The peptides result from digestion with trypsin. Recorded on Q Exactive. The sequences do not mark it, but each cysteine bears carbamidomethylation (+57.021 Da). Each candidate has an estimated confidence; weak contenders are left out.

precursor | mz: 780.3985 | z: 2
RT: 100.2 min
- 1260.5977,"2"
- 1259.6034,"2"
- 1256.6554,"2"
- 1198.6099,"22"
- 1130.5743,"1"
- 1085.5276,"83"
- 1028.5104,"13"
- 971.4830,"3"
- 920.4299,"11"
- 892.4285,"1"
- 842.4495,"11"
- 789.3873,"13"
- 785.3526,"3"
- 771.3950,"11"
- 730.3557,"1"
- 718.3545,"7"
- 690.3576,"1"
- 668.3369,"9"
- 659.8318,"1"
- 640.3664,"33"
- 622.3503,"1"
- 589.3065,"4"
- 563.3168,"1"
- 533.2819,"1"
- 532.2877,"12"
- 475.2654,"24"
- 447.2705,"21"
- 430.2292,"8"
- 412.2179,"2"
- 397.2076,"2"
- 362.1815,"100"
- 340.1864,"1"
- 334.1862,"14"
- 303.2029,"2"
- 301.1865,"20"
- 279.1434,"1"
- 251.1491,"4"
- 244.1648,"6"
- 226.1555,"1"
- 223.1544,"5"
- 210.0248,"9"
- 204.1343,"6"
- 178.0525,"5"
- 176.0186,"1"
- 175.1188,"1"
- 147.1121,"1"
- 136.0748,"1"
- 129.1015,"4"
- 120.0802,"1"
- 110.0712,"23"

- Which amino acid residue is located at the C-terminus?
  The residue is lysine (K).

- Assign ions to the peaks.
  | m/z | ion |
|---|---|
| 362.1815 | b3 |
| 1085.5276 | y11 |
| 640.3664 | y6 |
| 475.2654 | b4 |
| 110.0712 | Imm-H |
| 1198.6099 | y12 |
| 447.2705 | a4 |
| 301.1865 | y3 |
| 334.1862 | a3 |
| 789.3873 | b8 |
| 1028.5104 | y10 |
| 532.2877 | b5 |
| 842.4495 | y8 |
| 920.4299 | b9 |
| 668.3369 | y13^2+ |
| 430.2292 | y4 |
| 718.3545 | b7 |
| 244.1648 | y2 |
| 223.1544 | int. IH-28 |
| 589.3065 | b6 |
| 129.1015 | y1-18 |
| 251.1491 | int. IH |
| 971.4830 | y9 |
| 412.2179 | y4-18 |
| 397.2076 | int. PLEG |
| 1260.5977 | b12 13C |
| 1259.6034 | b12 |
| 622.3503 | y6-18 |
| 340.1864 | int. PLE |
| 690.3576 | a7 |
| 892.4285 | a9 |
| 226.1555 | y2-18 |
| 1130.5743 | b11 |
| 659.8318 | y13-17^2+ |
| 147.1121 | y1 |

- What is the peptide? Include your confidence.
  (-17.03)-QIHIGGEAMPLEGPK [0.99]

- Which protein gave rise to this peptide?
  PvdJ (pvdJ, Q9I181), residues 739 to 753.

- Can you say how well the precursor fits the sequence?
  The calculated m/z is 780.3980, so the error is +0.7 ppm.

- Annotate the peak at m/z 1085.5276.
  At m/z 1085.5276: y11, corresponding to the last 11 residues (GGEAMPLEGPK), charge 1+.